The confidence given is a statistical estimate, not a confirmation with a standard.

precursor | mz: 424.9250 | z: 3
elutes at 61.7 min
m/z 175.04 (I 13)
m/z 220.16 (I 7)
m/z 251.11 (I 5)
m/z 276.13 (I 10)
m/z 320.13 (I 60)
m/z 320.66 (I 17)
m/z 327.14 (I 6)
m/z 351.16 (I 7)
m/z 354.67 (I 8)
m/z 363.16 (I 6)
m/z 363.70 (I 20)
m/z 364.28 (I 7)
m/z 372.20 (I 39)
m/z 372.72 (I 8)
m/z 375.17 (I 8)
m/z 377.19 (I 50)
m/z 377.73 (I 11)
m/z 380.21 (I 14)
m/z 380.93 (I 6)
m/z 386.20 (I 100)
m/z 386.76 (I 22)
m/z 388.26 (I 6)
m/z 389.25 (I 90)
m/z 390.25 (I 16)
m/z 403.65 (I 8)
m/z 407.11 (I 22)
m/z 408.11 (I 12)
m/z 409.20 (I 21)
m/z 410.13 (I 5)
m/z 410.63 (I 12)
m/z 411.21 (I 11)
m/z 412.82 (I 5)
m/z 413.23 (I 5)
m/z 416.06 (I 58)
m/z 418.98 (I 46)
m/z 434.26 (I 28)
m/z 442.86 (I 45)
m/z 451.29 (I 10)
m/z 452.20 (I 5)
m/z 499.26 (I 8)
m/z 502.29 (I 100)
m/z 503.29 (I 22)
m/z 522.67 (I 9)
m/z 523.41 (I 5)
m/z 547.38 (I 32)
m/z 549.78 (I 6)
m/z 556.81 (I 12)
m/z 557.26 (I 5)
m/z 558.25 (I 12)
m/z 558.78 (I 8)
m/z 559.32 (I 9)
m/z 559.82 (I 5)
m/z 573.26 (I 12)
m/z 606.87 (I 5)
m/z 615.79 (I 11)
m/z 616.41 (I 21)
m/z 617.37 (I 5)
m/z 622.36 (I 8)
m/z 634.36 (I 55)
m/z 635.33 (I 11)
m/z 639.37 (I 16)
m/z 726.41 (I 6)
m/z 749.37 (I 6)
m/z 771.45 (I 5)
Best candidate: [TMTpro]-EISHLLTR [near certain]
Modifications: a TMTpro tag on the N-terminus
Theoretical neutral mass: 1271.7522 Da
Precursor error: +0.7 ppm
Cleavages seen: 7 of 7
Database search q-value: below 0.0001
Source protein: Putative regulator (KY5_2632, A0A291Q797)
Neutral mass: 1271.753 Da
Residues whose order the peaks leave open: none
Fragment ions: b4++ 386.20, y4 502.29, y3 389.25, y5++ 320.13, b3 634.36, b4-H2O++ 377.19, precursor-H2O+++ 418.98, b5++ 442.86, y3-NH3 372.20, b2 547.38, b1 434.26, y4 M+1 503.29, b3-H2O 616.41, y6++ 363.70, y3 M+1 390.25, y5 639.37, y1 175.04, b3 M+1 635.33, y2 276.13, y5-NH3 622.36, b6++ 499.26, b7++ 549.78, y6 726.41, b4 771.45, b3-H2O M+1 617.37

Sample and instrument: Biological source: Streptomyces formicae. Conditions of this sample: material: whole-cell biomass; medium: SFM agar; time: 5 days growth. The proteins underwent trypsin digestion. Instrument: Orbitrap Eclipse; fragmentation: CID. Low-resolution MS/MS; allow 0.5 m/z on fragment masses.